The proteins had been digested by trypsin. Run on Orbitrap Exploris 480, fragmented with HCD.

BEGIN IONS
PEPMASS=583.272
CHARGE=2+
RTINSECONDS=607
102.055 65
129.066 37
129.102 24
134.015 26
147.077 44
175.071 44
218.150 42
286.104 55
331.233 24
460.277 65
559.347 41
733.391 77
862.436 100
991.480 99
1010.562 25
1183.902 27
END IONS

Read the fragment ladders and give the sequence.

With m/z 583.272 and charge 2+, the precursor has a neutral mass of 1164.529 Da.

y series, read from the C-terminus, beginning at water plus a proton (19.018):
y2 218.150: +199.132 = a gap that may be A + K (this step gives no order)
y3 331.233: +113.083 = L/I
y4 460.277: +129.044 = E
y5 559.347: +99.070 = V
y? 733.391: +174.044 = a gap that may be A + C (this step gives no order)
y? 862.436: +129.045 = E
y? 991.480: +129.044 = E
Last y ion to whole peptide (MH+): 174.06 = a gap that may be A + C, or S + S (this step gives no order)

Result: (174.06 Da)EE(174.044 Da)VEL(199.132 Da), incomplete where a mass is shown. L = Leu or Ile.

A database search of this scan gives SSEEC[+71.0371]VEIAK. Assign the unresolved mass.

- SS: calculated 174.064, observed 174.06
- C[+71.0371]: calculated 174.046, observed 174.044
- AK: calculated 199.132, observed 199.132
Calculated mass 1164.533 Da; observed 1164.529 Da.

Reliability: 0.90
Matched peaks:
* 102.055 = immonium E
* 129.102 = y1-18
* 147.077 = a2
* 175.071 = b2
* 218.150 = y2
* 286.104 = b3-18
* 331.233 = y3
* 460.277 = y4
* 559.347 = y5
* 733.391 = y6
* 862.436 = y7
* 991.480 = y8